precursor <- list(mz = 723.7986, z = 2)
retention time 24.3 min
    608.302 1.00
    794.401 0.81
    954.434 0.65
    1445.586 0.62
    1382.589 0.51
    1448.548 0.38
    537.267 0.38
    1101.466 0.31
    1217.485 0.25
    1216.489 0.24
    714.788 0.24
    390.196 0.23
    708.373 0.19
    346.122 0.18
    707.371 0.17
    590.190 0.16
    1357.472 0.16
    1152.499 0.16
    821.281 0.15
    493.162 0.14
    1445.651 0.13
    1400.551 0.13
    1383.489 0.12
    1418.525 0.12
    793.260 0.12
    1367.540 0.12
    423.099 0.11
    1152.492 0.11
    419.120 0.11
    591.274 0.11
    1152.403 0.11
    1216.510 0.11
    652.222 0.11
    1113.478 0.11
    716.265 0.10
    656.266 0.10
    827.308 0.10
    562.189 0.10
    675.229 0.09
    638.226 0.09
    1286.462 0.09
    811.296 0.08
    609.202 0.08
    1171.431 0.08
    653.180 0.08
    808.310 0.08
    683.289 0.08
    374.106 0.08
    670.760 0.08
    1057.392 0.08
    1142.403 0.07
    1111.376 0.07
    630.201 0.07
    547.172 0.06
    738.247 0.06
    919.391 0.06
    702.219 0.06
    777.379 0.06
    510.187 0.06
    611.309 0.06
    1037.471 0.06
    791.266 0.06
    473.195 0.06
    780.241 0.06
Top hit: TEDM(ox)C(cam)SVAFNEK
ID confidence: very high, 99%
Chemical formula: C58H91N15O24S2 | Monoisotopic mass: 1445.5803 Da | Precursor error: +1.6 ppm | Explained intensity: 50% | Protein: Venom factor isoform X1 (LOC106592053, A0ABM3DZ83) | Residues the ladder does not order: T1-E2, E11-K12
Interpreted peaks:
  390.20 y_3
  537.27 y_4
  608.30 y_5
  707.37 y_6
  794.40 y_7
  954.43 y_8
  1101.47 y_9
  1216.49 y_10
  346.12 b_3
  493.16 b_4
  653.18 b_5
  1057.39 b_9
  1171.43 b_10
  591.27 y_5-NH3
  777.38 y_7-NH3
  1037.47 y_9-CH4SO
  1152.49 y_10-CH4SO
  821.28 b_7-H2O
  714.79 parent-H2O++
  423.10 internal DM(ox)C(cam)
  1217.49 y_10 13C

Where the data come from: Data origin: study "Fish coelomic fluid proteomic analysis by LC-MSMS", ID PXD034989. The enzyme used for digestion was trypsin. MS instrument: timsTOF Pro.